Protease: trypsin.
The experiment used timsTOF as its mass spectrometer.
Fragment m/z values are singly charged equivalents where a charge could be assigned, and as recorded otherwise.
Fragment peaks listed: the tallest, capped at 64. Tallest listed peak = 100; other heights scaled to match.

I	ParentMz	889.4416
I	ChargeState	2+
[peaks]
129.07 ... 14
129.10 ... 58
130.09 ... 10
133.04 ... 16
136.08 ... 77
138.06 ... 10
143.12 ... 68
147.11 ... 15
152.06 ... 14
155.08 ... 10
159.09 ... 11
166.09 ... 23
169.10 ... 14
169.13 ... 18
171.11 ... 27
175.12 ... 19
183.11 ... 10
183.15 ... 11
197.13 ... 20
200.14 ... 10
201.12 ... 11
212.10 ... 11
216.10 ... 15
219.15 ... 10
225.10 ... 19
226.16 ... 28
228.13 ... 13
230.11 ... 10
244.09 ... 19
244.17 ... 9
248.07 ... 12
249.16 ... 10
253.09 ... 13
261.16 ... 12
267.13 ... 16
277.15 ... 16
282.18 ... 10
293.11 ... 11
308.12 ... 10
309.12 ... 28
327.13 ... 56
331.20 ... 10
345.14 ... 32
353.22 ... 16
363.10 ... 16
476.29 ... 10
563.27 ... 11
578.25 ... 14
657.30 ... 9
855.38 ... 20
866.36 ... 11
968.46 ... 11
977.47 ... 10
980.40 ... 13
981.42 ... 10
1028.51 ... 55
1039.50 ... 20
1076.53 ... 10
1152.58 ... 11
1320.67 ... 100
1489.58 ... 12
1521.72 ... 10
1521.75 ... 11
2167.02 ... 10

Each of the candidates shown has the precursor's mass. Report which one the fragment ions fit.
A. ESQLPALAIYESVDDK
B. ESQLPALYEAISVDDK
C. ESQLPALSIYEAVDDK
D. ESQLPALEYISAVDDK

Option A, ESQLPALAIYESVDDK. Count of matched b and y ions: 8 for A, 6 for B, 5 for C and 5 for D.

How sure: fairly confident
Interpreted peaks: 147.11 y1, 563.27 y5, 855.38 y7, 968.46 y8, 1039.50 y9, 1152.58 y10, 1320.67 y12, 345.14 b3, 129.10 y1-H2O, 130.09 y1-NH3, 327.13 b3-H2O, 282.18 internal LPA, 353.22 internal PALA, 136.08 immonium Y